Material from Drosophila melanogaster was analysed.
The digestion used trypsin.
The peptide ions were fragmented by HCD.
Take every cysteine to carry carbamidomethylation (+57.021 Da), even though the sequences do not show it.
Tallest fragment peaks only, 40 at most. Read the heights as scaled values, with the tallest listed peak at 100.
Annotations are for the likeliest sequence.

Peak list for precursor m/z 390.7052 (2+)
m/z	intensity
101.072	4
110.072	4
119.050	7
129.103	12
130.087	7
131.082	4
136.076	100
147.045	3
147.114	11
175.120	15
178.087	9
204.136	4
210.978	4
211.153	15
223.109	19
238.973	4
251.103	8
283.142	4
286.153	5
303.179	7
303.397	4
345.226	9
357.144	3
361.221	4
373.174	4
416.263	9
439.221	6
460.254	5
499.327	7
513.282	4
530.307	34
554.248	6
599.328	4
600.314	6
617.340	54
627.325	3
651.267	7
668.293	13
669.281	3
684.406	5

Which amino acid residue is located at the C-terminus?
Arginine, symbol R.

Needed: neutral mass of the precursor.
Taking the proton mass 1.00728 off the m/z and then multiplying by 2 gives 779.396 Da.

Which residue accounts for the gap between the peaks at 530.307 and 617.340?
The spacing comes out at 87.033. That corresponds to serine (S), residue mass 87.032.

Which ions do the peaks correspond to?
y1 = 175.120; y3 = 345.226; y5 = 530.307; y6 = 617.340; b2 = 251.103; y5-17 = 513.282; y6-18 = 599.328; y6-17 = 600.314; a2 = 223.109; imm. Q = 101.072; imm. Y = 136.076

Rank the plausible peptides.
YSGQVAR
Estimated confidence: probable, 95%

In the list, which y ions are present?
y1, y3, y5 and y6.